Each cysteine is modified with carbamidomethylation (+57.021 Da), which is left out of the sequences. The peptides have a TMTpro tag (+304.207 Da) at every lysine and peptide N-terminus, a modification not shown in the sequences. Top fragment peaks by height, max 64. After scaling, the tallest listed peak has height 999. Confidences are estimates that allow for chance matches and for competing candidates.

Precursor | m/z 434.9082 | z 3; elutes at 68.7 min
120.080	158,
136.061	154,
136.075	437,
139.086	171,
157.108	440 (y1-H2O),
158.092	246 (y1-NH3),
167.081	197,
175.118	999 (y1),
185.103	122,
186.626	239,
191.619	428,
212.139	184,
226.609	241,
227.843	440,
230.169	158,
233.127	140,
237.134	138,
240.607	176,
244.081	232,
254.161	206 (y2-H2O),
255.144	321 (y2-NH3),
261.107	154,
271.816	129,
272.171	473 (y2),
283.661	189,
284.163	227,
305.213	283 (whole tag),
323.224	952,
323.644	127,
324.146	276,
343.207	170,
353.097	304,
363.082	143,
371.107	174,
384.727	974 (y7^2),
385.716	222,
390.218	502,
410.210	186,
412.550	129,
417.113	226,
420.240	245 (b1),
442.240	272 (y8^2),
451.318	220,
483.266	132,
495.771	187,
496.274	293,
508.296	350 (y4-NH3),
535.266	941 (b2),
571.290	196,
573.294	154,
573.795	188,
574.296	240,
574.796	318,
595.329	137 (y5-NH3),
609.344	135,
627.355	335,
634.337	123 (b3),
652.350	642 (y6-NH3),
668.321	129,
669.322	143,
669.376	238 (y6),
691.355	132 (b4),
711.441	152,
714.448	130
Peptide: DDVGSPRPR
Conf.: 99%
Formula: C48[13C]7H92N16[15N]2O18 | Calculated monoisotopic mass: 1301.7013 Da | Precursor error: +1.2 ppm | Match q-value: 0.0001 | Protein's organism: Homo sapiens | Stretches of unproven order: S5-R7

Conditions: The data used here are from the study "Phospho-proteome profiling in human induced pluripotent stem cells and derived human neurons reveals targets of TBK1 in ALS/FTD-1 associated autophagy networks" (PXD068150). The sample was sourced from Homo sapiens. The study identifies TBK1 phosphorylation targets linked to ALS/FTD by comparing isogenic induced pluripotent stem cell lines with different TBK1 genotypes, both as proliferating stem cells and as induced excitatory neurons. Samples were multiplexed with TMTpro 18-plex labels and analysed by phosphoproteomics normalised to protein abundance. The sample: method: TMTpro 18-plex, Orbitrap HCD MS2. The digesting enzyme was trypsin. The fragments were produced by HCD.